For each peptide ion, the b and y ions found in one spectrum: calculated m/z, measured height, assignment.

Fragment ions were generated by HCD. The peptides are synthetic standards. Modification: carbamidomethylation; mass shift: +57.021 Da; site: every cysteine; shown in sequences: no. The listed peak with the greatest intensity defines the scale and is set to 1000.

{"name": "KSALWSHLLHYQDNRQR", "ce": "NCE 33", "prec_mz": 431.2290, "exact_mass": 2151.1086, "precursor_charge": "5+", "mass": [287.16,671.85,615.31,490.24,175.12,493.92,558.77,522.93,783.90,408.71,584.96,740.38,372.85,573.32,344.68,673.37,303.18,400.26,622.66,327.16,405.72,876.94,410.54,587.33,216.13,448.24,462.26,617.32,646.33,688.35], "relInt": [1000,580,510,450,400,340,340,270,240,180,180,130,110,80,70,70,60,60,50,40,40,40,30,30,20,20,20,20,20,20], "assignment": ["y4^2+","y10^2+","y9^2+","y7^2+","y1","y11^3+","y8^2+","y12^3+","y12^2+","y6^2+","y13^3+","y11^2+","y8^3+","y4","y5^2+","b6","y2","b4","y14^3+","y7^3+","b7^2+","y13^2+","y9^3+","b10^2+","b2","y10^3+","b8^2+","b15^3+","y15^3+","y5"]}

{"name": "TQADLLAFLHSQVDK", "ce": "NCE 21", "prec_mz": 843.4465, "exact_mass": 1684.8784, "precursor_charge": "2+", "mass": [1044.55,973.51,713.36,728.89,1157.63,826.44,230.11,1456.78,576.30,1110.59,642.35,529.26,1270.72,416.18,860.45,262.14,1385.74,1424.75,770.39,1539.78,147.11,301.15,693.37,635.86,489.27,792.92,1197.63,361.21,1325.68,712.88], "relInt": [1000,820,700,460,460,450,370,370,320,300,290,250,250,220,210,200,180,170,150,130,120,120,110,100,80,80,80,70,60,30], "assignment": ["y9","y8","y6","y13^2+","y10","y7","b2","y13","y5","b10","b6","b5","y11","b4","b8","y2","y12","b13","b14^2+","b14","y1","b3","y12^2+","y11^2+","y4","y14^2+","b11","y3","b12","b13^2+"]}

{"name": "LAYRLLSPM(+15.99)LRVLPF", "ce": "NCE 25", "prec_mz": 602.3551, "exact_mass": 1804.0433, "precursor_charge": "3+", "mass": [771.96,263.14,494.79,810.97,715.42,817.49,846.49,185.13,730.46,988.56,409.25,665.89,744.48,365.73,376.22,538.30,1075.60], "relInt": [1000,470,140,100,90,80,50,30,30,30,20,20,20,10,10,10,10], "assignment": ["b13^2+","y2","y8^2+","y13^2+","b12^2+","b7","y14^2+","b2","b6","y8","b7^2+","b11^2+","y6","b6^2+","y3","y9^2+","y9"]}

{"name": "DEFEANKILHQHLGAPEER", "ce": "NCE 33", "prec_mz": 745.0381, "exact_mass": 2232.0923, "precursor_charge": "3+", "mass": [658.32,245.08,771.40,908.46,856.96,530.26,175.12,821.44,921.48,454.73,995.02,304.16,392.15,700.38,1036.52,587.29,643.83,601.29,1173.58,731.86,521.19,764.42,1286.66,947.45,1060.53,788.40,663.33,1197.59,1325.65,592.22,599.30,518.76,965.48,706.27,852.43,1030.00], "relInt": [1000,658,566,434,395,276,263,224,224,211,211,184,184,184,184,171,158,132,132,118,105,105,105,92,92,79,66,66,66,53,53,26,26,13,13,13], "assignment": ["y6","b2","y7","y8","y15^2+","y4","y1","y14^2+","y16^2+","y8^2+","y17^2+","y2","b3","y12^2+","y9","y10^2+","y11^2+","y5","y10","b12^2+","b4","y13^2+","y11","b8","b9","b13^2+","b11^2+","b10","b11","b5","b10^2+","y9^2+","b17^2+","b6","b15^2+","b18^2+"]}